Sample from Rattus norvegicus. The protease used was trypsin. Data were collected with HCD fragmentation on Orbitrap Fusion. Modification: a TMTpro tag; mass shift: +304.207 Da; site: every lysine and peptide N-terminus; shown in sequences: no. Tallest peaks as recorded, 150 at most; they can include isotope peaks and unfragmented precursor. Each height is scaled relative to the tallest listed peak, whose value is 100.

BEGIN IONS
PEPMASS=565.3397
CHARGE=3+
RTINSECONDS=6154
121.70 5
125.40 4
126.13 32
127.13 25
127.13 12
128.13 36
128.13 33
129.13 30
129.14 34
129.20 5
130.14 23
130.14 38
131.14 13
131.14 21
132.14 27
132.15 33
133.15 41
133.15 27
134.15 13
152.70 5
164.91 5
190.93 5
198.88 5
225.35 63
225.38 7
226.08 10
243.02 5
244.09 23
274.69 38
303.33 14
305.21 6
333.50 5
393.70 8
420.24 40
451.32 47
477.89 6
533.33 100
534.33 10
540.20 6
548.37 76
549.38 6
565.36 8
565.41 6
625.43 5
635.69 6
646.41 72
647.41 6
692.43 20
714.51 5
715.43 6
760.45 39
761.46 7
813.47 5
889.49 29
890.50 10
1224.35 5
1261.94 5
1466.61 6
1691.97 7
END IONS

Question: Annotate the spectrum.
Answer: 451.32 -> y1 | 548.37 -> y2 | 274.69 -> y2^2+ | 692.43 -> y4 | 420.24 -> b1 | 533.33 -> b2 | 646.41 -> b3 | 760.45 -> b4 | 889.49 -> b5 | 226.08 -> NE-18 internal | 244.09 -> NE internal | 305.21 -> cleaved tag | 126.13 -> reporter | 127.13 -> reporter | 127.13 -> reporter | 128.13 -> reporter | 128.13 -> reporter | 129.13 -> reporter | 129.14 -> reporter | 130.14 -> reporter | 130.14 -> reporter | 131.14 -> reporter | 131.14 -> reporter | 132.14 -> reporter | 132.15 -> reporter | 133.15 -> reporter | 133.15 -> reporter | 134.15 -> reporter | 534.33 -> b2 13C | 549.38 -> y2 13C | 647.41 -> b3 13C | 761.46 -> b4 13C | 890.50 -> b5 13C

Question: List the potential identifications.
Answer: DLLNELGSPK
Probability: 99%
Other candidates: none in contention

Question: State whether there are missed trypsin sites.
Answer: There are none.

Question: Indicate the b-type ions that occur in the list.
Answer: b1, b2, b3, b4 and b5.

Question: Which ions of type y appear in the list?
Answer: y1, y2 and y4.